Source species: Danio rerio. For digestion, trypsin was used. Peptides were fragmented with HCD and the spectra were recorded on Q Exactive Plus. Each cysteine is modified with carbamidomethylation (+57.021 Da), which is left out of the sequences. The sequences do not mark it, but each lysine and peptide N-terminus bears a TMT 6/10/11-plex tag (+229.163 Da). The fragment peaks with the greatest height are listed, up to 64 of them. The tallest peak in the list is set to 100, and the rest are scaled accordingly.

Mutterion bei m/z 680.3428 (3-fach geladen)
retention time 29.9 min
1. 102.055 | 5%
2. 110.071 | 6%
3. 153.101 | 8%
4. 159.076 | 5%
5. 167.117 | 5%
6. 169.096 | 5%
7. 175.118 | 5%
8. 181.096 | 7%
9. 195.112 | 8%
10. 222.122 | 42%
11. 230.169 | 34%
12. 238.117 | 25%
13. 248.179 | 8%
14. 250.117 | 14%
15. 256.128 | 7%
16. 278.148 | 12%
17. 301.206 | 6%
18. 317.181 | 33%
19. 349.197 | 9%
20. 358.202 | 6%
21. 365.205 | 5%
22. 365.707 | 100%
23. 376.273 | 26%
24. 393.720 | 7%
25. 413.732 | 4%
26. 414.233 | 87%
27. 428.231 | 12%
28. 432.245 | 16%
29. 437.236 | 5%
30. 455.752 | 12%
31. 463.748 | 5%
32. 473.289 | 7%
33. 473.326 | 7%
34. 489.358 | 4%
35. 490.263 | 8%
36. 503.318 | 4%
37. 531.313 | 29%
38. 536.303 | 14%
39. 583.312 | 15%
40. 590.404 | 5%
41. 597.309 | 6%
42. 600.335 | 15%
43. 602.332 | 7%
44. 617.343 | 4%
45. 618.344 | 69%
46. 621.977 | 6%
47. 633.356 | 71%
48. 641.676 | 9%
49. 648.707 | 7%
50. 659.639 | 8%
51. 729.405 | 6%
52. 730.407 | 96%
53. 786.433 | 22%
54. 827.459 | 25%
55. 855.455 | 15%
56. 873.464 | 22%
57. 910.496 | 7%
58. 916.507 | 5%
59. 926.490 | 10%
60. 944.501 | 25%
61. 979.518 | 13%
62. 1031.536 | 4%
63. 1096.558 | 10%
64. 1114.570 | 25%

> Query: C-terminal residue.
K = lysine.

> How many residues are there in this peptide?
15 amino acid residues.

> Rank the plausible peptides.
AMVSPASAST(+79.97)PPPCK [firm, 98%]

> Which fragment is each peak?
159.076 (int AS) | 167.117 (int PP-CO) | 169.096 (int PA) | 195.112 (int PP) | 230.169 (tag ion) | 238.117 (int SPA-H2O) | 256.128 (int SPA) | 301.206 (b1) | 317.181 (y3^2+) | 365.707 (y4^2+) | 376.273 (y1) | 414.233 (y5^2+) | 432.245 (b2) | 455.752 (y6-H3PO4^2+) | 503.318 (a3) | 531.313 (b3) | 536.303 (y2) | 600.335 (b4-H2O) | 618.344 (b4) | 633.356 (y3) | 730.407 (y4) | 786.433 (b6) | 827.459 (y5) | 855.455 (b7-H2O) | 873.464 (b7) | 910.496 (y6-H3PO4) | 916.507 (a8) | 926.490 (b8-H2O) | 944.501 (b8) | 1031.536 (b9) | 1114.570 (b10-H3PO4)

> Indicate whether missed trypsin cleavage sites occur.
Missed cleavages: none.

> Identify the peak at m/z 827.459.
The peak at m/z 827.459 is assigned to y5, which represents the last 5 residues (PPPCK), charge 1+.

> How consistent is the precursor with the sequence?
The mass error is +1.5 ppm, as the calculated m/z is 680.3418.